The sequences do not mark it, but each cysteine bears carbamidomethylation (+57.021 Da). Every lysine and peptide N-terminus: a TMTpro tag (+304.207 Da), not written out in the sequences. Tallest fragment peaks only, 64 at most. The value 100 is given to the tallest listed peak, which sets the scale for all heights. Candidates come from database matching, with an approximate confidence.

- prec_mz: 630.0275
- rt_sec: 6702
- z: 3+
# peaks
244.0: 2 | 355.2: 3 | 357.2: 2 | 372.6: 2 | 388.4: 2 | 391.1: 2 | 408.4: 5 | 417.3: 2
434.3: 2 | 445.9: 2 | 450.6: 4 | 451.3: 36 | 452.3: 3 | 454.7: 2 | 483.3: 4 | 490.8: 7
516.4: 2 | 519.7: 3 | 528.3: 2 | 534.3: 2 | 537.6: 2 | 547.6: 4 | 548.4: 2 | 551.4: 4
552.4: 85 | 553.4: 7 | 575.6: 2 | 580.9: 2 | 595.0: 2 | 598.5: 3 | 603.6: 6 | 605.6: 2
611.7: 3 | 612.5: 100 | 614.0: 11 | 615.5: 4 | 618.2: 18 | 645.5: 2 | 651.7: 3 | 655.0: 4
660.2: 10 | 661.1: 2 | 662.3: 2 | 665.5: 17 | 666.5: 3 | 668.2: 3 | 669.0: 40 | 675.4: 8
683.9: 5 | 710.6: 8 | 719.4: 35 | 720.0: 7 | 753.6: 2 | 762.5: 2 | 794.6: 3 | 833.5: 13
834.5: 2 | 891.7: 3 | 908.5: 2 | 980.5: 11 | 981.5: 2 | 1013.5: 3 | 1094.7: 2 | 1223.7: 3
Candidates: {"ELQSAFNEITK": "99%"}
Chemical formula: C72[13C]14H140N16[15N]4O26
Precursor mass error: +0.4 ppm
Cleavages seen: 8 of 10
Order not shown by the fragments: E1-Q3
Annotated peaks:
417.3  b5(2+)
451.3  y1
452.3  y1+i
454.7  y5(2+)
490.8  b6(2+)
552.4  y2
553.4  y2+i
612.5  b8(2+)
660.2  b9-H2O(2+)
665.5  y3
666.5  y3+i
669.0  b9(2+)
675.4  b3
710.6  b10-H2O(2+)
719.4  b10(2+)
762.5  b4
794.6  y4
833.5  b5
834.5  b5+i
908.5  y5
980.5  b6
981.5  b6+i
1094.7  b7
1223.7  b8

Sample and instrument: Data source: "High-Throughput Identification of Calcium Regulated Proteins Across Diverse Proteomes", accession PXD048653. Organism(s): Homo sapiens. Conditions of this sample: strain: HEK293T; material: cell lysate, soluble fraction after heating; treatment: thermal gradient 42-62 °C (PISA); fraction: 3. Protease for the digest: trypsin. MS/MS on Orbitrap Eclipse, fragmentation by CID. Fragment masses are of low resolution, good to about 0.5 m/z.